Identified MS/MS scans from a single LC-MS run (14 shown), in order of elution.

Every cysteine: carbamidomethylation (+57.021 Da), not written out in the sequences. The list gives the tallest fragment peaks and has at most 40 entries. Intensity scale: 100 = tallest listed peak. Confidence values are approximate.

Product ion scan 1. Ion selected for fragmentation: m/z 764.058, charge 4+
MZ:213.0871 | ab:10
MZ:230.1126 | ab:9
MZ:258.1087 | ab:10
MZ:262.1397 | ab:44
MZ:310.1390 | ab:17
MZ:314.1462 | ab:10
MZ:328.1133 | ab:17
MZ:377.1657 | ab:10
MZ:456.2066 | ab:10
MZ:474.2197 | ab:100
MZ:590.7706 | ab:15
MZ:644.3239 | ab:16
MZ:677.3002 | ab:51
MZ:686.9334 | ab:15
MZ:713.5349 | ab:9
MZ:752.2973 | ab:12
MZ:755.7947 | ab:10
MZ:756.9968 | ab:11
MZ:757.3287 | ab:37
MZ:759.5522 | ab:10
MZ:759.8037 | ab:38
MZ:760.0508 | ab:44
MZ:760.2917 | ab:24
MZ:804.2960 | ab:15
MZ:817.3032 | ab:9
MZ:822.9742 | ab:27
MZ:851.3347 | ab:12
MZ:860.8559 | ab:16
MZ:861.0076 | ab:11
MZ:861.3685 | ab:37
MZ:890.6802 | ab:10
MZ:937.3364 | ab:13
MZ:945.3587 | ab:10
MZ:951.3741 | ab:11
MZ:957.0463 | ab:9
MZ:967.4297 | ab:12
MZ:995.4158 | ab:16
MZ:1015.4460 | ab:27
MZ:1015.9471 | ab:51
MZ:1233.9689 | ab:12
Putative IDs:
#1 ANQADHDKDGKGDACDHDDDNDGIPDDK 0.90
Cleavages seen: 9 of 27
Fragment assignments: internal-PD at 213.0871 | y2+ at 262.1397 | b3+ at 314.1462 | internal-PDD at 328.1133 | y3+ at 377.1657 | y4-H2O+ at 456.2066 | y4+ at 474.2197 | b11++ at 590.7706 | y6+ at 644.3239 | y19+++ at 686.9334 | b7+ at 752.2973 | precursor-H2O++++ at 759.5522 | precursor-NH3++++ at 759.8037 | precursor-NH3++++ 13C at 760.0508 | b23+++ at 822.9742 | y17++ at 937.3364 | b9+ at 995.4158 | b23++ at 1233.9689

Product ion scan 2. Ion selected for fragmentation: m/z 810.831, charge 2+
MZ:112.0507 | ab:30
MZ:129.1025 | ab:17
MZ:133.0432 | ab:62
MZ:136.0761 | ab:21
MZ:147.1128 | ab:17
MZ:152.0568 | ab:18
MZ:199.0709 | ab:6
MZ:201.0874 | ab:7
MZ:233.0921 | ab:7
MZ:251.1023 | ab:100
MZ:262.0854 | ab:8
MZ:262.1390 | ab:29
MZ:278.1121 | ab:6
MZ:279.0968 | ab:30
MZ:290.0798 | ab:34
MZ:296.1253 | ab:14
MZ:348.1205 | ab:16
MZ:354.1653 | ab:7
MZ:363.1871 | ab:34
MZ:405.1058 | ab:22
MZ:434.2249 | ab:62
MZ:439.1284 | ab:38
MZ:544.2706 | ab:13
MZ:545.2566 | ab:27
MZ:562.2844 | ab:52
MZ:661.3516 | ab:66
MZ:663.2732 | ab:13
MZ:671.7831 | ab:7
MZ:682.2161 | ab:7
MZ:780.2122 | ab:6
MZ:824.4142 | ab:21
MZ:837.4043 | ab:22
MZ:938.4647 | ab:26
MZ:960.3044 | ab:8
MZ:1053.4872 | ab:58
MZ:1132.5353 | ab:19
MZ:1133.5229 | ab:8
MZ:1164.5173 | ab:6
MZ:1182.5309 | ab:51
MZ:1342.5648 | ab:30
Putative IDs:
#1 DYCEDNYVQATDK 0.99
Cleavages seen: 11 of 12
Fragment assignments: y1-H2O+ at 129.1025 | imm. C(cam) at 133.0432 | imm. Y at 136.0761 | y1+ at 147.1128 | a2+ at 251.1023 | internal-CE-CO at 262.0854 | y2+ at 262.1390 | internal-NY at 278.1121 | b2+ at 279.0968 | internal-CE at 290.0798 | y3+ at 363.1871 | internal-CED at 405.1058 | y4+ at 434.2249 | b3+ at 439.1284 | y5-H2O+ at 544.2706 | y5-NH3+ at 545.2566 | y5+ at 562.2844 | y6+ at 661.3516 | y11-NH3++ at 663.2732 | y11++ at 671.7831 | b6-NH3+ at 780.2122 | y7+ at 824.4142 | y8+ at 938.4647 | b7+ at 960.3044 | y9+ at 1053.4872 | y10-H2O+ at 1164.5173 | y10+ at 1182.5309 | y11+ at 1342.5648

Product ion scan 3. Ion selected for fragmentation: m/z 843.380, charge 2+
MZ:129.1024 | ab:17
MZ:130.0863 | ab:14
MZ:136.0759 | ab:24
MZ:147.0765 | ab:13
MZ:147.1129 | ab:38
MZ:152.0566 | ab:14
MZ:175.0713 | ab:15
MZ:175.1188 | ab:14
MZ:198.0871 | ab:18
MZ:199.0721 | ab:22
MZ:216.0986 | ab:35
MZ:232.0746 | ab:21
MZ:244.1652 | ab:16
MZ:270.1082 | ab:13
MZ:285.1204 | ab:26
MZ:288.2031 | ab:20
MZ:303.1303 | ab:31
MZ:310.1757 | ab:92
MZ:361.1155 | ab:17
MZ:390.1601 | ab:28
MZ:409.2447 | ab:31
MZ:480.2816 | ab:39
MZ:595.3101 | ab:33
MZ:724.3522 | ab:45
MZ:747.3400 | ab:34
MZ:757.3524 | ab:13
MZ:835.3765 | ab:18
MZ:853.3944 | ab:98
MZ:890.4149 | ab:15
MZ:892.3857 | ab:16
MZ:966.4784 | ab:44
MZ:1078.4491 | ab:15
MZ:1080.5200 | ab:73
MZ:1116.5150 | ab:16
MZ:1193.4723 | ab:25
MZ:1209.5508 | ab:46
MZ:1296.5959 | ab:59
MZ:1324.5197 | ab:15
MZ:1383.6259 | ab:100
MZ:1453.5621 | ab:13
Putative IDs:
#1 SSQSSENLEEDAVYK 0.99
Cleavages seen: 12 of 14
Fragment assignments: y1-H2O+ at 129.1024 | y1-NH3+ at 130.0863 | imm. Y at 136.0759 | a2+ at 147.0765 | y1+ at 147.1129 | b2+ at 175.0713 | internal-SQ-H2O at 198.0871 | internal-SQ at 216.0986 | b3-H2O+ at 285.1204 | b3+ at 303.1303 | y2+ at 310.1757 | b4+ at 390.1601 | y3+ at 409.2447 | y4+ at 480.2816 | y5+ at 595.3101 | y6+ at 724.3522 | y13-H2O++ at 747.3400 | y7-H2O+ at 835.3765 | y7+ at 853.3944 | y8+ at 966.4784 | y9+ at 1080.5200 | y11+ at 1296.5959 | y12+ at 1383.6259

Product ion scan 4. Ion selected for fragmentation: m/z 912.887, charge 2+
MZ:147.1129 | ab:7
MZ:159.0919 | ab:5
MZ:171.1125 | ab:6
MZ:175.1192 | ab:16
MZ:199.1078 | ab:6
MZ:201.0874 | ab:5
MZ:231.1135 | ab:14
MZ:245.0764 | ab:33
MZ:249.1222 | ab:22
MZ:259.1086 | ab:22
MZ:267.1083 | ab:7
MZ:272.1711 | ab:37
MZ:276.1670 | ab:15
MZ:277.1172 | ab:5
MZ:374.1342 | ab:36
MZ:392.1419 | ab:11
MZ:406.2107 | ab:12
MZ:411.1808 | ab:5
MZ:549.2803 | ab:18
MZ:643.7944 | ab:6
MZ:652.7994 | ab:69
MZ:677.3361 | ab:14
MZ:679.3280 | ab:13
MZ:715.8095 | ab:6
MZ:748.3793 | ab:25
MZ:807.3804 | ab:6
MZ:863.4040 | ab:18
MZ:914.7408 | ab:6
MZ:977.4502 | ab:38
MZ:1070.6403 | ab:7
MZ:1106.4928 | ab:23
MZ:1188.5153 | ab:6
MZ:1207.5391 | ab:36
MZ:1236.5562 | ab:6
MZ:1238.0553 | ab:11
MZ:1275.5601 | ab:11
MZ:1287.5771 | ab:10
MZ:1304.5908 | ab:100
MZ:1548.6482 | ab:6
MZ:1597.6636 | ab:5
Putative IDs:
#1 EFDEPTENDAQCLTR 0.99
Cleavages seen: 12 of 14
Fragment assignments: internal-PT-CO at 171.1125 | y1+ at 175.1192 | internal-PT at 199.1078 | internal-DE at 245.0764 | a2+ at 249.1222 | b2-H2O+ at 259.1086 | y2+ at 276.1670 | b2+ at 277.1172 | b3-H2O+ at 374.1342 | b3+ at 392.1419 | y4+ at 549.2803 | y11-H2O++ at 643.7944 | y11++ at 652.7994 | y5+ at 677.3361 | y6+ at 748.3793 | y7+ at 863.4040 | y8+ at 977.4502 | y9+ at 1106.4928 | y10+ at 1207.5391 | y11-NH3+ at 1287.5771 | y11+ at 1304.5908 | y13+ at 1548.6482

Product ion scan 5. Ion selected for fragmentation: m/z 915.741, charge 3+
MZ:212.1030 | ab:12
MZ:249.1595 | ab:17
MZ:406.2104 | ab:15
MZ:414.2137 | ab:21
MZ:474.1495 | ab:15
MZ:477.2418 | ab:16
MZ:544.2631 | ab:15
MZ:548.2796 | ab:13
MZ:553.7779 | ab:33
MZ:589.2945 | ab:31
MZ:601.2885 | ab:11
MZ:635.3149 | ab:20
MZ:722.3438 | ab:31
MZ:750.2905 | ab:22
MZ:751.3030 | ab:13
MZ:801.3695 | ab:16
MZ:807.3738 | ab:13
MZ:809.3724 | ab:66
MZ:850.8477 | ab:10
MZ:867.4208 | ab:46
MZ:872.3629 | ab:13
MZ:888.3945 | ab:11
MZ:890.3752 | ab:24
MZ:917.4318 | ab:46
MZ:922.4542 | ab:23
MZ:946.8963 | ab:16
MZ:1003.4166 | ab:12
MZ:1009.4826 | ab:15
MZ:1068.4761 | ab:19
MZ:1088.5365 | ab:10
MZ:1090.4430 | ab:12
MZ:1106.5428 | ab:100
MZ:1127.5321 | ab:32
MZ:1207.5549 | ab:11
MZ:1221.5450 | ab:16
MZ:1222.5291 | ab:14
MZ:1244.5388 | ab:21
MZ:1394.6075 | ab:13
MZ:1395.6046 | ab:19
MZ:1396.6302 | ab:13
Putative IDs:
#1 YINDEDPSSSIESSDPSLSSSATSNR 0.90
Cleavages seen: 10 of 25
Fragment assignments: a2+ at 249.1595 | internal-NDED at 474.1495 | y4+ at 477.2418 | y5+ at 548.2796 | y11++ at 553.7779 | y6+ at 635.3149 | y7+ at 722.3438 | b6+ at 750.2905 | y8+ at 809.3724 | y9+ at 922.4542 | b9-H2O+ at 1003.4166 | y10+ at 1009.4826 | y11-H2O+ at 1088.5365 | b10-H2O+ at 1090.4430 | y11+ at 1106.5428 | b11+ at 1221.5450

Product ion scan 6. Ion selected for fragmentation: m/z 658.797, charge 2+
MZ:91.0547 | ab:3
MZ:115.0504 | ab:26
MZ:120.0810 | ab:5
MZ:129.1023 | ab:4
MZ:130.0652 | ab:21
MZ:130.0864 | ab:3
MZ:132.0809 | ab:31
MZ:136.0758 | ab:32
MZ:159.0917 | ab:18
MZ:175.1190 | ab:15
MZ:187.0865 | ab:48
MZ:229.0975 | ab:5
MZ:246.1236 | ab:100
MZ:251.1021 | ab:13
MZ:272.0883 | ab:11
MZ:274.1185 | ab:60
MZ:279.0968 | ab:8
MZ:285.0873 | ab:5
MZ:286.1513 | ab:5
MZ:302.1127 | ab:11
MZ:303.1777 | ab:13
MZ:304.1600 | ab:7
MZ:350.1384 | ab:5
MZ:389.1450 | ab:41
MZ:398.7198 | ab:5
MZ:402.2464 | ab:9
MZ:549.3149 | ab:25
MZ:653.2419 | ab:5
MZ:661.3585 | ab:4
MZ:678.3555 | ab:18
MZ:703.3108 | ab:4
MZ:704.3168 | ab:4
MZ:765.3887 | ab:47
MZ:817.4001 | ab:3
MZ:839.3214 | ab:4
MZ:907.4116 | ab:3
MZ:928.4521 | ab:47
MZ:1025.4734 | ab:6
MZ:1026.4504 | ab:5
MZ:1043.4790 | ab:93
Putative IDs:
#1 SWDYSEFVQR 0.90
Cleavages seen: 8 of 9
Fragment assignments: imm. F at 120.0810 | imm. Y at 136.0758 | imm. W at 159.0917 | y1+ at 175.1190 | a2+ at 246.1236 | internal-YS at 251.1021 | b2+ at 274.1185 | internal-DY at 279.0968 | y2-NH3+ at 286.1513 | internal-WD at 302.1127 | y2+ at 303.1777 | b3+ at 389.1450 | y3+ at 402.2464 | y4+ at 549.3149 | y5+ at 678.3555 | y6+ at 765.3887 | y7+ at 928.4521 | y8-H2O+ at 1025.4734 | y8-NH3+ at 1026.4504 | y8+ at 1043.4790

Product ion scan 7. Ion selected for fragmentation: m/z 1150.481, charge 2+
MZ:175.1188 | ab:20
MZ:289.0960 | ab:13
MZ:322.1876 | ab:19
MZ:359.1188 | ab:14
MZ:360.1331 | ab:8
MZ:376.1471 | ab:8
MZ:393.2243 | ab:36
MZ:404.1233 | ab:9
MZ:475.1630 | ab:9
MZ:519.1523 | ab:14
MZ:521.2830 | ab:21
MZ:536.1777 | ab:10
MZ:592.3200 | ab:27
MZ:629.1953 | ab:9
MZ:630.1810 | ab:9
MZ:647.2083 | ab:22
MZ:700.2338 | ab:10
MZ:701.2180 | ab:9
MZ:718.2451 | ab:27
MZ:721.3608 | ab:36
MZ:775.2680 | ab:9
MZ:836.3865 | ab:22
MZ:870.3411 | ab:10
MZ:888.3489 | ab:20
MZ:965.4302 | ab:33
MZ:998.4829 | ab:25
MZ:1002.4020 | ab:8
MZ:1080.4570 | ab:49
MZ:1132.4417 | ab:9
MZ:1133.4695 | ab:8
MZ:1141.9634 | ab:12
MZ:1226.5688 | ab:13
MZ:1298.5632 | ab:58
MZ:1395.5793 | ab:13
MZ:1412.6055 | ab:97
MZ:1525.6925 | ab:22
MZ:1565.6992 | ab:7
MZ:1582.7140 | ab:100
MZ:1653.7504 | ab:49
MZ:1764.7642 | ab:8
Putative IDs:
#1 AGDDCQAGLNFADEDEAQAFR 0.99
Cleavages seen: 16 of 20
Fragment assignments: y1+ at 175.1188 | internal-CQ at 289.0960 | y2+ at 322.1876 | b4+ at 359.1188 | internal-CQA at 360.1331 | y3+ at 393.2243 | internal-DCQ at 404.1233 | internal-DCQA at 475.1630 | b5+ at 519.1523 | y4+ at 521.2830 | y5+ at 592.3200 | b6-H2O+ at 629.1953 | b6-NH3+ at 630.1810 | b6+ at 647.2083 | b7-H2O+ at 700.2338 | b7-NH3+ at 701.2180 | b7+ at 718.2451 | y6+ at 721.3608 | b8+ at 775.2680 | y7+ at 836.3865 | b9-H2O+ at 870.3411 | b9+ at 888.3489 | y8+ at 965.4302 | b10+ at 1002.4020 | y9+ at 1080.4570 | b11-NH3+ at 1132.4417 | precursor-NH3++ at 1141.9634 | y11+ at 1298.5632 | y12-NH3+ at 1395.5793 | y12+ at 1412.6055 | y13+ at 1525.6925 | y14-NH3+ at 1565.6992 | y14+ at 1582.7140 | y15+ at 1653.7504

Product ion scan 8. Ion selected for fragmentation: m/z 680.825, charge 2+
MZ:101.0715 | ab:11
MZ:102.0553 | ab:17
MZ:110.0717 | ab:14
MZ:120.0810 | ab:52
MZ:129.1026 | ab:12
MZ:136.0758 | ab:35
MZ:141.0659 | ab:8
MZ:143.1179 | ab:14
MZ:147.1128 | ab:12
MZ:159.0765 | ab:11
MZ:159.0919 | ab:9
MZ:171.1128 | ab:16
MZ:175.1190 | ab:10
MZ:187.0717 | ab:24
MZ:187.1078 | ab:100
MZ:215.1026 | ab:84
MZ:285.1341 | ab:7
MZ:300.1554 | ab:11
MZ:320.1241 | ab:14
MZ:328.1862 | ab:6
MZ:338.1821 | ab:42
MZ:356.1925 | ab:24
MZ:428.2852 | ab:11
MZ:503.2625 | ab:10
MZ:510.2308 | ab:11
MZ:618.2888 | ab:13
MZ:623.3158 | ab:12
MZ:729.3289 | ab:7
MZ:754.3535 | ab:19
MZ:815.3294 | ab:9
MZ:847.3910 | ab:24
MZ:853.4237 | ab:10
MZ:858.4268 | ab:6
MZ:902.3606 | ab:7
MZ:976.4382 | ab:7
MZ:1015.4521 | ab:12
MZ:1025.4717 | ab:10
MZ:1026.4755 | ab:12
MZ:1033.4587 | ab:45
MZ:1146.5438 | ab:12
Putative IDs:
#1 DVLGETQDFHSL 0.99
Cleavages seen: 8 of 11
Fragment assignments: imm. Q at 101.0715 | imm. E at 102.0553 | imm. H at 110.0717 | imm. F at 120.0810 | internal-LG-CO at 143.1179 | internal-GE-CO at 159.0765 | internal-LG at 171.1128 | internal-GE at 187.0717 | a2+ at 187.1078 | b2+ at 215.1026 | internal-FH at 285.1341 | internal-LGE at 300.1554 | b3+ at 328.1862 | y3-H2O+ at 338.1821 | y3+ at 356.1925 | y4+ at 503.2625 | y5+ at 618.2888 | y11++ at 623.3158 | y7+ at 847.3910 | y8+ at 976.4382 | y9-H2O+ at 1015.4521 | y9+ at 1033.4587 | y10+ at 1146.5438

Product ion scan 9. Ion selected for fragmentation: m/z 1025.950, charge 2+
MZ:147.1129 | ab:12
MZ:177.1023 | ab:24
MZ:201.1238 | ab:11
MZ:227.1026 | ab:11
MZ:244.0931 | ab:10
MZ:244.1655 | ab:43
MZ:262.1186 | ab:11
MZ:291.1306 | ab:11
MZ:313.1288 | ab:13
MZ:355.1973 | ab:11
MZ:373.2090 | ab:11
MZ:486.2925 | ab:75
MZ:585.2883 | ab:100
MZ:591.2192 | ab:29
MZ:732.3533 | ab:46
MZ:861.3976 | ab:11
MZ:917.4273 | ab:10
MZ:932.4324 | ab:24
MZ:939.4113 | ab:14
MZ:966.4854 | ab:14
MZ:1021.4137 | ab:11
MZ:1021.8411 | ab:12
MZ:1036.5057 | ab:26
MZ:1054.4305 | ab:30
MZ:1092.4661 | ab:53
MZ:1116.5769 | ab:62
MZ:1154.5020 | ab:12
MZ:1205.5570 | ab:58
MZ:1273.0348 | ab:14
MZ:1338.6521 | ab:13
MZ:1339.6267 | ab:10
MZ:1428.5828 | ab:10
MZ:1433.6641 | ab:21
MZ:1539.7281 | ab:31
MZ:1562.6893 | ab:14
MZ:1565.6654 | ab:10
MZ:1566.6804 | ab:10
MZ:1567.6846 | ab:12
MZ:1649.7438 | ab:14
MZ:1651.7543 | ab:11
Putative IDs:
#1 GTDQSEDILCAEFPDEPK 0.99
Cleavages seen: 12 of 17
Fragment assignments: y1+ at 147.1129 | internal-EP at 227.1026 | internal-DQ at 244.0931 | y2+ at 244.1655 | y3-H2O+ at 355.1973 | y3+ at 373.2090 | y5+ at 585.2883 | y6+ at 732.3533 | y7+ at 861.3976 | y8+ at 932.4324 | y9+ at 1092.4661 | y10+ at 1205.5570 | y12+ at 1433.6641 | y13+ at 1562.6893 | y14+ at 1649.7438

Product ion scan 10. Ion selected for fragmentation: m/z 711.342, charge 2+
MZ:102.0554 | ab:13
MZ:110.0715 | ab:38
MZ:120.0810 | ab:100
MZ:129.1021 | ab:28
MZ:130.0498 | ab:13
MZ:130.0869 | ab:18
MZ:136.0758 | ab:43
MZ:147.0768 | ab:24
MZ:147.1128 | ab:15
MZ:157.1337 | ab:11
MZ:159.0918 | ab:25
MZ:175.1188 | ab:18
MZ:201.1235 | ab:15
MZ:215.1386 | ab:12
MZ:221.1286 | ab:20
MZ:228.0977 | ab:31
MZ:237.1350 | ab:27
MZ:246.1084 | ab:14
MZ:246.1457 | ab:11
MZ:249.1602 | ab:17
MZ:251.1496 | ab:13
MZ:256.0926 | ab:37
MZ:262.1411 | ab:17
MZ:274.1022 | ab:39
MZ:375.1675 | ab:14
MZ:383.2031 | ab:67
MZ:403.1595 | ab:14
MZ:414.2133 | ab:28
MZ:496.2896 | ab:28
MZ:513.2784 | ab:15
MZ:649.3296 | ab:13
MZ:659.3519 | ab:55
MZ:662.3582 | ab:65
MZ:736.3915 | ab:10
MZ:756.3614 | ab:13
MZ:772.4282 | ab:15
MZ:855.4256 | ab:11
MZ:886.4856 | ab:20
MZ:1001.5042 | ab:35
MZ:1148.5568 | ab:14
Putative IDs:
#1 DGTFDNIYLHVQ 0.99
Cleavages seen: 9 of 11
Fragment assignments: imm. H at 110.0715 | imm. F at 120.0810 | y1-NH3+ at 130.0498 | imm. Y at 136.0758 | y1+ at 147.0768 | internal-HV at 237.1350 | a3+ at 246.1084 | y2+ at 246.1457 | internal-LH at 251.1496 | b3-H2O+ at 256.0926 | b3+ at 274.1022 | y3+ at 383.2031 | b4-H2O+ at 403.1595 | internal-YLH at 414.2133 | y4+ at 496.2896 | internal-YLHV at 513.2784 | y5+ at 659.3519 | y6+ at 772.4282 | y7+ at 886.4856 | y8+ at 1001.5042 | y9+ at 1148.5568

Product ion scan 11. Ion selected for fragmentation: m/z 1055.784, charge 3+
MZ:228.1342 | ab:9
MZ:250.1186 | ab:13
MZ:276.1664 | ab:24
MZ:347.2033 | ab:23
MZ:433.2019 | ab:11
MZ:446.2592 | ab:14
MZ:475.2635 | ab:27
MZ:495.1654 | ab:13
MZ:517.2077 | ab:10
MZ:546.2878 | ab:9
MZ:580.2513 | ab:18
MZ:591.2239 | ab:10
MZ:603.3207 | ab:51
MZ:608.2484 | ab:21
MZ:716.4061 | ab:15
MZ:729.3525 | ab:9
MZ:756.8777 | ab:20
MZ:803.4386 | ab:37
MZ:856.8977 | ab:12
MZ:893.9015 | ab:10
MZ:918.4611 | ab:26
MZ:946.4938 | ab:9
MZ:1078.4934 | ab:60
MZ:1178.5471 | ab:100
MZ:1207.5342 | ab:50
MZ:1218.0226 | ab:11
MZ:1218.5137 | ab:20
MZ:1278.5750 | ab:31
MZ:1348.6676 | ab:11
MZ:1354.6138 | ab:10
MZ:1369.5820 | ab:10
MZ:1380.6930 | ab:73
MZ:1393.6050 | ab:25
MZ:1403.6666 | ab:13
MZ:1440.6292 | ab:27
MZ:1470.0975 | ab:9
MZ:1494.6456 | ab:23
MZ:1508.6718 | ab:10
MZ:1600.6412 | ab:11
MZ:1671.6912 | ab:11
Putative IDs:
#1 NLCEVLLHDCDACATDAECDSIQQATR 0.99
Cleavages seen: 18 of 26
Fragment assignments: b2+ at 228.1342 | y2+ at 276.1664 | y3+ at 347.2033 | y4+ at 475.2635 | b4+ at 517.2077 | y5+ at 603.3207 | y6+ at 716.4061 | b6+ at 729.3525 | y7+ at 803.4386 | y8+ at 918.4611 | y9+ at 1078.4934 | y10+ at 1207.5342 | y11+ at 1278.5750 | b11+ at 1369.5820 | y12+ at 1393.6050 | b12+ at 1440.6292 | y13+ at 1494.6456 | b13+ at 1600.6412 | b14+ at 1671.6912

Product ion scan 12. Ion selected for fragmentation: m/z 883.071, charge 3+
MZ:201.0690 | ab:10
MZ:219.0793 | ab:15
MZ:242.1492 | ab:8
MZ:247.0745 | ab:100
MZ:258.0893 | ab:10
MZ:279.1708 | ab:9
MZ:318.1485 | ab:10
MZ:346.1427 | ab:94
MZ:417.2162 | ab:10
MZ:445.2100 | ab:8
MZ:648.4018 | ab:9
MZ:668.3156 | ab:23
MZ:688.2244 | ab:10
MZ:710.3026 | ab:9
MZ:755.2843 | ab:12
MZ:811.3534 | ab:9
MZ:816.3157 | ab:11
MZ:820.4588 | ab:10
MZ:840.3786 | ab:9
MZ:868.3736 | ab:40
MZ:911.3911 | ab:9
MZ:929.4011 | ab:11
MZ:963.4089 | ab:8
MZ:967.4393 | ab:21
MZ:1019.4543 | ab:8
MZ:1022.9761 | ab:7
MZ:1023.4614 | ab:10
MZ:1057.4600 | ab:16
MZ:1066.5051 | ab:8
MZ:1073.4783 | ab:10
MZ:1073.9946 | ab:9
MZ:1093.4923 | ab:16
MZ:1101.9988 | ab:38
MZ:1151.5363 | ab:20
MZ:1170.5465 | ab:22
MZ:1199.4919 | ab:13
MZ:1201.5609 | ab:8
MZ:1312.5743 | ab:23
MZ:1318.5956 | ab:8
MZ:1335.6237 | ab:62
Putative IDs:
#1 MDVVGTGQCHNIPCEEGDKLQLF 0.90
Cleavages seen: 10 of 22
Fragment assignments: a2+ at 219.0793 | internal-LQ at 242.1492 | b2+ at 247.0745 | internal-PC at 258.0893 | y2+ at 279.1708 | a3+ at 318.1485 | b3+ at 346.1427 | a4+ at 417.2162 | b4+ at 445.2100 | y5+ at 648.4018 | y11++ at 668.3156 | internal-PCEEGD at 688.2244 | y7+ at 820.4588 | y17++ at 1022.9761 | y18++ at 1073.4783 | y19-NH3++ at 1093.4923 | y19++ at 1101.9988 | y20++ at 1151.5363 | b11+ at 1199.4919 | b12+ at 1312.5743 | y11-NH3+ at 1318.5956 | y11+ at 1335.6237

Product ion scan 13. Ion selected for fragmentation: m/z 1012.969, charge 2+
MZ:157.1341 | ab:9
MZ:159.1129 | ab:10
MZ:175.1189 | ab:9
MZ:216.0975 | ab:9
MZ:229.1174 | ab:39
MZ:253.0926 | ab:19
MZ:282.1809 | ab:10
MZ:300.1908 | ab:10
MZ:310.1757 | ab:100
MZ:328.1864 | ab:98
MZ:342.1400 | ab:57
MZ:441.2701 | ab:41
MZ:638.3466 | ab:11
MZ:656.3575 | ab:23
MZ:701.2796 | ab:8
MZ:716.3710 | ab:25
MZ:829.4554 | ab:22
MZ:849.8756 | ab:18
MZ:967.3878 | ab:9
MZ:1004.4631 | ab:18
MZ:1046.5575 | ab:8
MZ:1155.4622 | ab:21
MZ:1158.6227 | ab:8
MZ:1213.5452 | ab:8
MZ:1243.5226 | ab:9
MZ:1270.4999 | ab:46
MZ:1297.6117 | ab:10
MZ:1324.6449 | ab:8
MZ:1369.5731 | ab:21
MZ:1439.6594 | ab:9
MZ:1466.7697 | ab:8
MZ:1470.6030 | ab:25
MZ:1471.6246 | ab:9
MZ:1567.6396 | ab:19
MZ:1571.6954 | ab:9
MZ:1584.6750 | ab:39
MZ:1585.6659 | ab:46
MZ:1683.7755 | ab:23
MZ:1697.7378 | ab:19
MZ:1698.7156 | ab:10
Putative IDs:
#1 [Acetyl]-VSVINTVDTSHEDMIHDA 0.99
Cleavages seen: 11 of 17
Fragment assignments: internal-NT at 216.0975 | b2+ at 229.1174 | internal-HD at 253.0926 | a3+ at 300.1908 | b3-H2O+ at 310.1757 | b3+ at 328.1864 | y3+ at 342.1400 | b4+ at 441.2701 | b6-H2O+ at 638.3466 | b6+ at 656.3575 | y6+ at 701.2796 | y8+ at 967.3878 | precursor-NH3++ at 1004.4631 | y10+ at 1155.4622 | y11+ at 1270.4999 | b12+ at 1324.6449 | y12+ at 1369.5731 | b13+ at 1439.6594 | y13+ at 1470.6030 | y14-NH3+ at 1567.6396 | y14+ at 1584.6750 | y14+ 13C at 1585.6659 | b15+ at 1683.7755 | y15+ at 1697.7378

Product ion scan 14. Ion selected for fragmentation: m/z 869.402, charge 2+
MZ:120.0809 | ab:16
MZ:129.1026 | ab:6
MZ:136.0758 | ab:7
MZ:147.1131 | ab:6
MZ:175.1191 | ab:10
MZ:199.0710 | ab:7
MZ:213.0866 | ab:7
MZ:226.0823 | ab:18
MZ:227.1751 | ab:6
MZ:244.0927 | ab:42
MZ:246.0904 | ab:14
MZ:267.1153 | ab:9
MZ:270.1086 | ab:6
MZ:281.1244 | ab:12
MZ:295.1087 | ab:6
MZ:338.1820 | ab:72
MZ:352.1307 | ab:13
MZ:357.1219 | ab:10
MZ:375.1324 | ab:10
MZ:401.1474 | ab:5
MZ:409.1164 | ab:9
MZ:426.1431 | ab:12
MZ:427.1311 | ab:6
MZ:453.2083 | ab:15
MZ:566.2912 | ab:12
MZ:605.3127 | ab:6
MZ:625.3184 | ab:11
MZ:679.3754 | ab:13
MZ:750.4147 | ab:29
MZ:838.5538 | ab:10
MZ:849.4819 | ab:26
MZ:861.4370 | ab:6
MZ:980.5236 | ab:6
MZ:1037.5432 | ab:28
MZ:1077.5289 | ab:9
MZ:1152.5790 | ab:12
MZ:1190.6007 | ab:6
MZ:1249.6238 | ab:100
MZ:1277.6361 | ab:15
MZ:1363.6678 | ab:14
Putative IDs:
#1 ENMNPDGMVALLDYR 0.99
Cleavages seen: 13 of 14
Fragment assignments: imm. Y at 136.0758 | y1+ at 175.1191 | internal-PD at 213.0866 | b2-H2O+ at 226.0823 | internal-LL at 227.1751 | b2+ at 244.0927 | internal-NM at 246.0904 | internal-PDG at 270.1086 | y2+ at 338.1820 | b3-H2O+ at 357.1219 | b3+ at 375.1324 | internal-PDGM at 401.1474 | y3+ at 453.2083 | y4+ at 566.2912 | y11++ at 625.3184 | y5+ at 679.3754 | y6+ at 750.4147 | y7+ at 849.4819 | y8+ at 980.5236 | y9+ at 1037.5432 | y10+ at 1152.5790 | y11+ at 1249.6238 | y12+ at 1363.6678

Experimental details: Species of origin: Homo sapiens. The sample: material: peripheral blood mononuclear cell nuclear extract; treatment: none (nuclear proteome); extract: nuclear extract, FASP digest; method: label-free, SAX fractionation; fraction: SAX pH 3. The technique used to fragment the peptides was HCD.